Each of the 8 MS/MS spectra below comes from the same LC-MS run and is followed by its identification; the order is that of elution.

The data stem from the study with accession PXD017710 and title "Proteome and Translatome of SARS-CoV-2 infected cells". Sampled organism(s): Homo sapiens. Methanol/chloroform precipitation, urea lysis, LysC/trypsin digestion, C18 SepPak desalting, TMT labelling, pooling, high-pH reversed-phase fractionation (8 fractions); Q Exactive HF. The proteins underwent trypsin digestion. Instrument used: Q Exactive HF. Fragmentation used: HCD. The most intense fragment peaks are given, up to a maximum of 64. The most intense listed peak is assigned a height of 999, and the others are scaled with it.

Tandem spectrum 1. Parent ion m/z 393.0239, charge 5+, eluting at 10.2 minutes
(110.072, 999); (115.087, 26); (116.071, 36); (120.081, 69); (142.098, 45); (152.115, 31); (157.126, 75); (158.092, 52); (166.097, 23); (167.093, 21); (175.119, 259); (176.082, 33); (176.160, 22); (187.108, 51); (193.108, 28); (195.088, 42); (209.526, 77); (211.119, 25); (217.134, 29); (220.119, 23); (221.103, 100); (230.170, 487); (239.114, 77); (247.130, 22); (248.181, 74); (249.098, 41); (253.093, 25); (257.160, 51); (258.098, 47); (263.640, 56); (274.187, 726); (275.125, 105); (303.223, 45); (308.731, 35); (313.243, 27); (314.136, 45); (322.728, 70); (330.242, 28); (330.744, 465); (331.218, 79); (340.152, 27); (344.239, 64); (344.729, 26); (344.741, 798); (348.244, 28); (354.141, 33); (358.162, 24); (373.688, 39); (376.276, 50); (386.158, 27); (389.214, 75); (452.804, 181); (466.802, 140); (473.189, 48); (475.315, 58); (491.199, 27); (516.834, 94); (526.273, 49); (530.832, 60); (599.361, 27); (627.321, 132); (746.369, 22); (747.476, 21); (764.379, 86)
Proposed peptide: [TMT6plex]-TK[TMT6plex]PFQHHTHDVR
How sure: very high, 99%
Runners-up: none
Organism: Homo sapiens | Observed mass: 1960.083 Da
Fragment assignments: 110.072 immonium H; 344.741 b2 2+; 274.187 y2; 230.170 cleaved tag; 175.119 y1; 466.802 b4 2+; 627.321 y5; 275.125 internal-HH; 221.103 internal-HT-H2O; 764.379 y6; 331.218 b1; 239.114 internal-HT; 389.214 y3; 120.081 immonium F; 530.832 b5 2+; 263.640 y4 2+; 158.092 y1-NH3; 257.160 y2-NH3; 526.273 y4; 303.223 a1; 373.688 y6-H2O 2+; 354.141 internal-THD; 491.199 internal-HTHD; 599.361 b6 2+; 211.119 internal-HT-CO; 253.093 internal-HD; 247.130 internal-HH-CO; 746.369 y6-H2O

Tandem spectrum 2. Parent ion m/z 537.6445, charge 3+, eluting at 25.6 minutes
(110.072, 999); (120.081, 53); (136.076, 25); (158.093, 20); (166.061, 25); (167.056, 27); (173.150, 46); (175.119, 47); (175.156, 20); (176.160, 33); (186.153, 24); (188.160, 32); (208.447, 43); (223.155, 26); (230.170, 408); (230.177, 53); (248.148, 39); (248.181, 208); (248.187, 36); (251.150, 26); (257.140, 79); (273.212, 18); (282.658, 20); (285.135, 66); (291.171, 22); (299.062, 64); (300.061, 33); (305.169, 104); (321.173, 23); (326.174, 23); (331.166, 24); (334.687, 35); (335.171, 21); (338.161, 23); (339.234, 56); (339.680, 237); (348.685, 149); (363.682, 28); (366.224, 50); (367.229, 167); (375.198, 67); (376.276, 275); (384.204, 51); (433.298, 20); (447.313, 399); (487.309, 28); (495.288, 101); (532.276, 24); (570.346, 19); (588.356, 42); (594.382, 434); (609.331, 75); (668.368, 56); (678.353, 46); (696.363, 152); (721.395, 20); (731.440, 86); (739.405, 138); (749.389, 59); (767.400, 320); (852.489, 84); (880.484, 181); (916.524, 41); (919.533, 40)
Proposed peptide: [TMT6plex]-HQNSALHFAK[TMT6plex]
How sure: very high, 99%
Runners-up: none
Organism: Homo sapiens | Observed mass: 1609.912 Da
Fragment assignments: 110.072 immonium H; 594.382 y3; 230.170 cleaved tag; 447.313 y2; 767.400 b5; 376.276 y1; 339.680 b4-H2O 2+; 880.484 b6; 367.229 b1; 696.363 b4; 348.685 b4 2+; 739.405 a5; 305.169 b3 2+; 495.288 b2; 731.440 y4; 852.489 a6; 257.140 internal-HF-CO; 609.331 b3; 375.198 b5-H2O 2+; 285.135 internal-HF; 749.389 b5-H2O; 339.234 a1; 668.368 a4; 120.081 immonium F; 384.204 b5 2+; 366.224 y4 2+; 678.353 b4-H2O; 248.148 b2 2+; 223.155 internal-LH-CO; 251.150 internal-LH

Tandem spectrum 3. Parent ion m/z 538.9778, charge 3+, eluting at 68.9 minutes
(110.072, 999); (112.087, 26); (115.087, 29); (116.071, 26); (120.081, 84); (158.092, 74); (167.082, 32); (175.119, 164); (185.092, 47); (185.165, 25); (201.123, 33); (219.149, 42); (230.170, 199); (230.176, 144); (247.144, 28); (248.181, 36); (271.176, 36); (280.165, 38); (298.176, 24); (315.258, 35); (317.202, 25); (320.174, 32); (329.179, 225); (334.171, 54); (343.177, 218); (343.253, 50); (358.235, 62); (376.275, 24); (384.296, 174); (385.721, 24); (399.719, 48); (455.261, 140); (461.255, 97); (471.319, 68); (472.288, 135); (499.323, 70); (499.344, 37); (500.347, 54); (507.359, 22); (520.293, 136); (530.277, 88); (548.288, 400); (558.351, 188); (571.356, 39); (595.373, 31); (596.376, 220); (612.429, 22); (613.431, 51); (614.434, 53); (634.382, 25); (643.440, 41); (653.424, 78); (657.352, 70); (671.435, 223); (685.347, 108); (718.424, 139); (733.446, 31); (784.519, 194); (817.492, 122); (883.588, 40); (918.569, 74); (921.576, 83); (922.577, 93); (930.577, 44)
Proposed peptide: [TMT6plex]-SSGSHLVFVPSLR
How sure: very high, 99%
Runners-up: none
Organism: Homo sapiens | Observed mass: 1613.912 Da
Fragment assignments: 110.072 immonium H; 548.288 b4; 343.177 b5 2+; 230.170 cleaved tag; 175.119 y1; 455.261 y4-NH3; 718.424 y6; 520.293 a4; 472.288 y4; 817.492 y7; 685.347 b5; 461.255 b3; 530.277 b4-H2O; 120.081 immonium F; 158.092 y1-NH3; 657.352 a5; 334.171 b5-H2O 2+; 399.719 b6 2+; 185.092 internal-PS; 930.577 y8; 219.149 internal-VF-CO; 571.356 y5; 280.165 internal-PSL-H2O; 271.176 y2-NH3; 201.123 internal-SL; 167.082 internal-PS-H2O; 247.144 internal-VF; 112.087 immonium R-NH3; 317.202 b1; 298.176 internal-PSL

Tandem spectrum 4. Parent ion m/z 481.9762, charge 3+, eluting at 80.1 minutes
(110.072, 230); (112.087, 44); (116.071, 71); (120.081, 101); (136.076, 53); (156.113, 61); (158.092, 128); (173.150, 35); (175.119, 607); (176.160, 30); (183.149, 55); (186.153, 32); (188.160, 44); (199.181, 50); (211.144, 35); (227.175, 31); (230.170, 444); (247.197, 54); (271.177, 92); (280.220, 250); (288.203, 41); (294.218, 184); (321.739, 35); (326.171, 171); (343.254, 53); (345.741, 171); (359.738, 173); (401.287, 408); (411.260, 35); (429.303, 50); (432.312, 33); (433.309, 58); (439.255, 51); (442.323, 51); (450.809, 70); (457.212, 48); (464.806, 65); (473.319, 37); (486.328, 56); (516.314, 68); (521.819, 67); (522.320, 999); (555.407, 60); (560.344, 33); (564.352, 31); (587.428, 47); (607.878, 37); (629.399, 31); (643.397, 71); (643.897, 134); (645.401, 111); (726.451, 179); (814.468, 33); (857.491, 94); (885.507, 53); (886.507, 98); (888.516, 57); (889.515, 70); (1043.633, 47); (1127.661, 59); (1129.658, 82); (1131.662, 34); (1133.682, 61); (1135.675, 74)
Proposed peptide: [TMT6plex]-K[TMT6plex]MPLDILR
How sure: very high, 99%
Runners-up: none
Organism: Homo sapiens | Observed mass: 1442.907 Da
Fragment assignments: 522.320 b5 2+; 175.119 y1; 230.170 cleaved tag; 401.287 y3; 294.218 b1 2+; 726.451 y6; 359.738 b2 2+; 326.171 internal-PLD; 158.092 y1-NH3; 857.491 y7; 271.177 y2-NH3; 516.314 y4; 464.806 b4 2+; 183.149 internal-PL-CO; 439.255 internal-PLDI; 199.181 internal-IL-CO; 457.212 internal-MPLD; 1043.633 b5; 587.428 b1; 112.087 immonium R-NH3; 288.203 y2; 211.144 internal-PL; 227.175 internal-IL; 629.399 y5

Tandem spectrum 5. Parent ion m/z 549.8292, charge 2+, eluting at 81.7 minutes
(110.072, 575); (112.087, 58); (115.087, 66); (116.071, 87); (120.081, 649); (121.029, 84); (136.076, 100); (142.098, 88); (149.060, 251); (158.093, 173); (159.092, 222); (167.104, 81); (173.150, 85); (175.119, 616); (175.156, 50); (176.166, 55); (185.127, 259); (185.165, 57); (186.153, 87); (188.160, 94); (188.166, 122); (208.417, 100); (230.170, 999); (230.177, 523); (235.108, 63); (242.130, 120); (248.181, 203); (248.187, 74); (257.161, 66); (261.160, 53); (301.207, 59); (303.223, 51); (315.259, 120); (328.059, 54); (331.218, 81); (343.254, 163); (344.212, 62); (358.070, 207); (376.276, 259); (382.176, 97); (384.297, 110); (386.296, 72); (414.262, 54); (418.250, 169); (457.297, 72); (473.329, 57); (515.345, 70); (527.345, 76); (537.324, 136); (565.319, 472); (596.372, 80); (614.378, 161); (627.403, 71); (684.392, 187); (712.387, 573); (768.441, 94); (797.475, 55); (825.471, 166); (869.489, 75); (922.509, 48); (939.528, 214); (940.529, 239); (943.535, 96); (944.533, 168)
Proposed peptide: [TMT6plex]-TSFFLVR
How sure: very high, 99%
Runners-up: none
Organism: Homo sapiens | Observed mass: 1097.644 Da
Fragment assignments: 230.170 cleaved tag; 120.081 immonium F; 175.119 y1; 712.387 b4; 565.319 b3; 684.392 a4; 158.093 y1-NH3; 418.250 b2; 825.471 b5; 537.324 a3; 382.176 internal-SFF; 768.441 y6; 331.218 b1; 257.161 y2-NH3; 112.087 immonium R-NH3; 797.475 a5; 303.223 a1

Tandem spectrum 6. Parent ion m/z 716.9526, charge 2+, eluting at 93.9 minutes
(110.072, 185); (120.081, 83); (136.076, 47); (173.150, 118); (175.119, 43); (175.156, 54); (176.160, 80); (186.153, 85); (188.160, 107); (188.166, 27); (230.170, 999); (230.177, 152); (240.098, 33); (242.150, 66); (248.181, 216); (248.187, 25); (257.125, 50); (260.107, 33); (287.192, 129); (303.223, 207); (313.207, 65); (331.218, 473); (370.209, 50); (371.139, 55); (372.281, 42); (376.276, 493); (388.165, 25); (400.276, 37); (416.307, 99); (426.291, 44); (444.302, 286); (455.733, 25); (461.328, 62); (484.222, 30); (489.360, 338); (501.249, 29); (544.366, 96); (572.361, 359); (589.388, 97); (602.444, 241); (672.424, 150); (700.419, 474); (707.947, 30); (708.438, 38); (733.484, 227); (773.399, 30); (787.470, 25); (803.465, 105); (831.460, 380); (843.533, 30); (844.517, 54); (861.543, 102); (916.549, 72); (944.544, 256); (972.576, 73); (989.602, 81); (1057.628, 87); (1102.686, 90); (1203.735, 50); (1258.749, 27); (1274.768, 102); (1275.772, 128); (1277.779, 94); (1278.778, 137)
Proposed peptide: [TMT6plex]-TLQQMLLK[TMT6plex]
How sure: very high, 99%
Runners-up: none
Organism: Homo sapiens | Observed mass: 1431.891 Da
Fragment assignments: 230.170 cleaved tag; 376.276 y1; 700.419 b4; 331.218 b1; 831.460 b5; 572.361 b3; 489.360 y2; 444.302 b2; 944.544 b6; 602.444 y3; 733.484 y4; 303.223 a1; 672.424 a4; 803.465 a5; 861.543 y5; 416.307 a2; 544.366 a3; 1102.686 y7; 1057.628 b7; 989.602 y6; 972.576 y6-NH3; 916.549 a6; 242.150 internal-LQ; 844.517 y5-NH3; 370.209 internal-LQQ; 257.125 internal-QQ; 426.291 b2-H2O; 708.438 p-NH3 2+; 260.107 internal-QM; 707.947 p-H2O 2+; 501.249 internal-LQQM; 388.165 internal-QQM

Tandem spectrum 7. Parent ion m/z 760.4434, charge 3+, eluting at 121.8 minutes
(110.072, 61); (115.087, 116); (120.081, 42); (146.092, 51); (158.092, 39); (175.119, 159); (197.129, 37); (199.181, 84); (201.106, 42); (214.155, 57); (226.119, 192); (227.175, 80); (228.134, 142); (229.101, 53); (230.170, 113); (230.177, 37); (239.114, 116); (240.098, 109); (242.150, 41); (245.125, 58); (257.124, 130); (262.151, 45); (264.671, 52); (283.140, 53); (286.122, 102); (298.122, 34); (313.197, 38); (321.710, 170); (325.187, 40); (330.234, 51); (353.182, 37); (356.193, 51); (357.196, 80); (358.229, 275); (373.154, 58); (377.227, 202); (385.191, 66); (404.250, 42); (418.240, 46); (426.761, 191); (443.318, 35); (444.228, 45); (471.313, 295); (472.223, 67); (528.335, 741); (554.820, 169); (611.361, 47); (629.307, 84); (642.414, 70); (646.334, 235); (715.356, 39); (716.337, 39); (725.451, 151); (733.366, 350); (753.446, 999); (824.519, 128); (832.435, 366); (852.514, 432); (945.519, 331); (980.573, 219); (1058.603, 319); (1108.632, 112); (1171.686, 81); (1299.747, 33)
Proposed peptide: [TMT6plex]-QLGPQVQQIILVSPMGVSR
How sure: very high, 99%
Runners-up: none
Organism: Homo sapiens | Observed mass: 2278.308 Da
Fragment assignments: 753.446 b5; 528.335 b3; 852.514 b6; 832.435 y8; 733.366 y7; 945.519 y9; 1058.603 y10; 471.313 b2; 358.229 b1; 646.334 y6; 980.573 b7; 226.119 internal-PQ; 175.119 y1; 725.451 a5; 228.134 internal-QV; 257.124 internal-QQ; 824.519 a6; 230.170 cleaved tag; 1108.632 b8; 286.122 internal-PMG; 629.307 y6-NH3; 199.181 internal-II-CO; 1171.686 y11; 227.175 internal-II; 472.223 internal-PMGVS; 385.191 internal-PMGV; 373.154 internal-SPMG; 245.125 y2-NH3; 214.155 internal-QI-CO; 229.101 internal-PM; 283.140 internal-GPQ; 330.234 a1; 356.193 internal-QVQ; 418.240 y4; 262.151 y2; 201.106 internal-PM-CO; 242.150 internal-QI; 325.187 internal-PQV; 716.337 y7-NH3; 715.356 y7-H2O; 158.092 y1-NH3; 443.318 a2; 1299.747 y12

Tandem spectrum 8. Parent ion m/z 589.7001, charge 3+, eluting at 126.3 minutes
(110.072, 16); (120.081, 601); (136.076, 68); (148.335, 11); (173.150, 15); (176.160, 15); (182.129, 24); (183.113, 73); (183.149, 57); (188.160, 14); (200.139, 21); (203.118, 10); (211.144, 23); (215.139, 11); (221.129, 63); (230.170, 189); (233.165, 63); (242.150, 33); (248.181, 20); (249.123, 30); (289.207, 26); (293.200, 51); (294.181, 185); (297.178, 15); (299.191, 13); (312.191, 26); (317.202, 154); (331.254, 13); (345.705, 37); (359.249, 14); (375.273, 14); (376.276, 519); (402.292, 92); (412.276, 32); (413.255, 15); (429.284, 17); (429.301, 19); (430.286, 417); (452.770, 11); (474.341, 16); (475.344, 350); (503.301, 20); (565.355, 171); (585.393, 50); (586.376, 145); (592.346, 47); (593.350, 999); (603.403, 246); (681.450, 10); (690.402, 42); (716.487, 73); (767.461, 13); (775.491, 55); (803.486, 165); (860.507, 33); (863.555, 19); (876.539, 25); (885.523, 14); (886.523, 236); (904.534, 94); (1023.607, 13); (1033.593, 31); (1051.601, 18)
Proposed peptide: [TMT6plex]-SLYPLTFIQVK[TMT6plex]
How sure: very high, 99%
Runners-up: none
Organism: Homo sapiens | Observed mass: 1766.078 Da
Fragment assignments: 593.350 b3; 120.081 immonium F; 376.276 y1; 430.286 b2; 475.344 y2; 603.403 y3; 886.523 b6-H2O; 230.170 cleaved tag; 294.181 internal-PLT-H2O; 565.355 a3; 803.486 b5; 317.202 b1; 586.376 y3-NH3; 904.534 b6; 402.292 a2; 716.487 y4; 136.076 immonium Y; 221.129 internal-TF-CO; 183.149 internal-PL-CO; 775.491 a5; 585.393 y3-H2O; 690.402 b4; 242.150 internal-IQ; 412.276 b2-H2O; 1033.593 b7-H2O; 249.123 internal-TF; 289.207 a1; 312.191 internal-PLT; 876.539 a6; 211.144 internal-PL; 863.555 y5; 1051.601 b7; 359.249 y1-NH3; 1023.607 a7; 215.139 internal-LT